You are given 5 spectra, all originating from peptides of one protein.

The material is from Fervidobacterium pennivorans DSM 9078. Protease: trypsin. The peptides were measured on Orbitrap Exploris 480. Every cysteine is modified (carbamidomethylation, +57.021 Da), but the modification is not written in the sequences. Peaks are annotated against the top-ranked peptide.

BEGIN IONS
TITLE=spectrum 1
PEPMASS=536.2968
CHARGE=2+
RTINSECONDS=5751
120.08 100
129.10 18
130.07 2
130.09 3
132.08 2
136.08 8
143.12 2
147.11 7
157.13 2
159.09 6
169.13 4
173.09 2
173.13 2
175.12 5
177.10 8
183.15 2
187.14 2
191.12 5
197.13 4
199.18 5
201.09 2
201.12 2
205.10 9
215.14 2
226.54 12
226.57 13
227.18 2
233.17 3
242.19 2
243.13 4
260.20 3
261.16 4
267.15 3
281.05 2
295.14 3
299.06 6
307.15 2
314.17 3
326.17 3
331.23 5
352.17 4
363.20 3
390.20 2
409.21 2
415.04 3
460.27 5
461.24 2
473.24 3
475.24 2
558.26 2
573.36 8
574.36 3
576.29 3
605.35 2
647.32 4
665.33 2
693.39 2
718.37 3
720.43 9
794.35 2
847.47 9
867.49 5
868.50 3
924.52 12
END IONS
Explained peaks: y(1)+ at 147.11, y(2)+ at 260.20, y(3)+ at 331.23, y(4)+ at 460.27, y(5)+ at 573.36, y(6)+ at 720.43, y(7)+ at 867.49, y(8)+ at 924.52, b(2)+ at 205.10, b(3)+ at 352.17, y(1)-H2O+ at 129.10, y(1)-NH3+ at 130.09, y(2)-H2O+ at 242.19, a(2)+ at 177.10, internal EA-CO at 173.09, internal EA at 201.09, internal LE-CO at 215.14, internal FL-CO at 233.17, internal LE at 243.13, internal FL at 261.16, internal FF-CO at 267.15, internal FF at 295.14, internal LEA at 314.17, internal FLE at 390.20, internal FLEA at 461.24, Imm-F at 120.08
Top hit: FGFFLEALK
Confidence in the match: confident, 99%

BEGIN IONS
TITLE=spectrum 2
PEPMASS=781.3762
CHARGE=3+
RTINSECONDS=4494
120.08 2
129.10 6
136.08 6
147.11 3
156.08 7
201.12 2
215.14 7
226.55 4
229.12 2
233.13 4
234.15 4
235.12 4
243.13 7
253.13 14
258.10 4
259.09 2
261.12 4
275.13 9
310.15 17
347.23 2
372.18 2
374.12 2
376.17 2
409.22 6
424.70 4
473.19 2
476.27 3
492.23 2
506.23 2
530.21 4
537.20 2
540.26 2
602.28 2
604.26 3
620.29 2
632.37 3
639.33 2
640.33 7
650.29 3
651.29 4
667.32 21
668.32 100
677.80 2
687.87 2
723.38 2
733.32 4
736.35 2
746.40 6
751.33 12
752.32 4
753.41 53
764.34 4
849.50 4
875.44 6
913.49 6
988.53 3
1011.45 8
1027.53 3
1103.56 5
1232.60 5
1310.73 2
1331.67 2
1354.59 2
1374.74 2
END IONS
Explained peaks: y(1)+ at 147.11, y(2)+ at 234.15, y(3)+ at 347.23, y(4)+ at 476.27, y(7)+ at 746.40, y(8)+ at 875.44, y(9)+ at 988.53, y(10)+ at 1103.56, y(11)+ at 1232.60, y(12)+ at 1331.67, b(2)+ at 275.13, b(3)+ at 372.18, b(5)+ at 620.29, b(6)+ at 751.33, b(6)++ at 376.17, b(7)++ at 424.70, b(8)+ at 1011.45, b(8)++ at 506.23, b(11)+ at 1354.59, b(11)++ at 677.80, y(1)-H2O+ at 129.10, b(5)-H2O+ at 602.28, b(6)-H2O+ at 733.32, internal PYVED at 604.26, Imm-F at 120.08, Imm-Y at 136.08
Top hit: HHPFTMPYVEDLENGVELSK
Confidence in the match: confident, 99%

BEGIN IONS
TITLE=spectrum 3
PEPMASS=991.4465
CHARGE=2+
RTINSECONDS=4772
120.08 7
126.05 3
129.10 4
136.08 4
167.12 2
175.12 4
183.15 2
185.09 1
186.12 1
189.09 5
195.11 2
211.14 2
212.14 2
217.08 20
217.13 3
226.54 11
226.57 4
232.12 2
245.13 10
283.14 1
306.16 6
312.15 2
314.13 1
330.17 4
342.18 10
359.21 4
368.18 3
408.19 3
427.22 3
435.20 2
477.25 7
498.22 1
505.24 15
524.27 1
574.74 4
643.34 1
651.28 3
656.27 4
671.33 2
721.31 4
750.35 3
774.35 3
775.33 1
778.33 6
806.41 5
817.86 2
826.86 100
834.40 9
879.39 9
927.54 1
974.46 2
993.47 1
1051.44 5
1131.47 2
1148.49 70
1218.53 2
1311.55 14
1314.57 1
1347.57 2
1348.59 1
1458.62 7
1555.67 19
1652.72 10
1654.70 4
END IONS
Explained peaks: y(1)+ at 175.12, y(2)+ at 306.16, y(3)+ at 435.20, y(5)+ at 651.28, y(6)+ at 750.35, y(7)+ at 879.39, y(9)+ at 1051.44, y(10)+ at 1148.49, y(10)++ at 574.74, y(11)+ at 1311.55, y(11)++ at 656.27, y(12)+ at 1458.62, y(13)+ at 1555.67, y(13)++ at 778.33, y(14)+ at 1652.72, y(14)++ at 826.86, b(2)+ at 217.08, b(3)+ at 330.17, b(4)+ at 427.22, b(5)+ at 524.27, b(7)+ at 834.40, y(14)-H2O++ at 817.86, b(3)-H2O+ at 312.15, a(2)+ at 189.09, a(7)+ at 806.41, internal PP-CO at 167.12, internal LP-CO at 183.15, internal PP at 195.11, internal LP at 211.14, internal PF-CO at 217.13, internal PF at 245.13, internal PPF at 342.18, internal PFY at 408.19, internal PGDEV at 498.22, internal PPFY at 505.24, Imm-F at 120.08, Imm-Y at 136.08
Top hit: SELPPFYPGDEVSEEMR
Confidence in the match: confident, 99%

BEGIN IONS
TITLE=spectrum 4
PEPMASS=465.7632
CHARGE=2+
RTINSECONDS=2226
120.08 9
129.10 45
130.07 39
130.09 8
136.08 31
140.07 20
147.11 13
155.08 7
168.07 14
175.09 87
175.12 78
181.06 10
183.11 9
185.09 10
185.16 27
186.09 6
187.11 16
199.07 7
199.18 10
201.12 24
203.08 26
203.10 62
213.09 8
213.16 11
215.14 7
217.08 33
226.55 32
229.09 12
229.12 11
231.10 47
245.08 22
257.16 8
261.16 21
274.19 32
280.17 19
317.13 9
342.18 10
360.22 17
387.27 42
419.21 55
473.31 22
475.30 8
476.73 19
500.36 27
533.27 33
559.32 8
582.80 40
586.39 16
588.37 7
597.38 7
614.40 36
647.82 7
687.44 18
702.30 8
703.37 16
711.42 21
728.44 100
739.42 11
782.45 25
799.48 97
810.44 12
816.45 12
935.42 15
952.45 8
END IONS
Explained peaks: y(1)+ at 175.12, y(2)+ at 274.19, y(3)+ at 387.27, y(4)+ at 500.36, y(5)+ at 614.40, y(6)+ at 728.44, y(7)+ at 799.48, b(2)+ at 203.08, b(3)+ at 317.13, y(2)-NH3+ at 257.16, y(5)-NH3+ at 597.38, y(6)-NH3+ at 711.42, y(7)-NH3+ at 782.45, a(2)+ at 175.09, internal NNL at 342.18
Top hit: MANNLIVR
Confidence in the match: confident, 99%

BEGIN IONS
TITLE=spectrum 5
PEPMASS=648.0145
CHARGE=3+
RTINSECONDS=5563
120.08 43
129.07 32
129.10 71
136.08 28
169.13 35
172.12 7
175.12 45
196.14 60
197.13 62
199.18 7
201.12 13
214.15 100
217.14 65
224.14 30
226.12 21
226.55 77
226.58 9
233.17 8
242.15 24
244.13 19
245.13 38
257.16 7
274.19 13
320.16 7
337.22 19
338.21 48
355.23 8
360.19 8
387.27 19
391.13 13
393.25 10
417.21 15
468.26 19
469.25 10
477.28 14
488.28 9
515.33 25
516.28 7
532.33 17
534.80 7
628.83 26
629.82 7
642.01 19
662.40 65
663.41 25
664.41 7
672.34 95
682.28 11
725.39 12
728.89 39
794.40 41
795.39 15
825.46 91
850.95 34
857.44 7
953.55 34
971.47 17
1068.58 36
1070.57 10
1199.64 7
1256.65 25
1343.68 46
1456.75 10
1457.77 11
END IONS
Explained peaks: y(1)+ at 175.12, y(2)+ at 274.19, y(3)+ at 387.27, y(4)+ at 515.33, y(5)+ at 662.40, y(6)+ at 825.46, y(7)+ at 953.55, y(7)++ at 477.28, y(8)+ at 1068.58, y(8)++ at 534.80, y(9)+ at 1199.64, y(10)+ at 1256.65, y(10)++ at 628.83, y(11)+ at 1343.68, y(11)++ at 672.34, y(12)+ at 1456.75, y(12)++ at 728.89, y(13)++ at 794.40, y(14)++ at 850.95, b(2)+ at 242.15, b(3)+ at 355.23, y(2)-NH3+ at 257.16, b(2)-H2O+ at 224.14, b(3)-H2O+ at 337.22, b(3)-NH3+ at 338.21, b(4)-H2O+ at 468.26, b(4)-NH3+ at 469.25, b(7)-H2O+ at 725.39, b(9)-H2O+ at 971.47, a(2)+ at 214.15, precursor-H2O+++ at 642.01, internal IS at 201.12, internal LM-CO at 217.14, internal DK at 244.13, internal LM at 245.13, internal SGMD at 391.13, internal FQIV at 488.28, Imm-F at 120.08, Imm-Y at 136.08
Top hit: QILMISGMDKYFQIVR
Confidence in the match: confident, 99%

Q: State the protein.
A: Aspartate--tRNA ligase (aspS, H9UEJ4).

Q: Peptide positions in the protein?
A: SELPPFYPGDEVSEEMR (104-120), MANNLIVR (133-140), QILMISGMDKYFQIVR (198-213), HHPFTMPYVEDLENGVELSK (438-457), FGFFLEALK (503-511).

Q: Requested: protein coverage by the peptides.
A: 12% of the protein: 70 of 573 residues.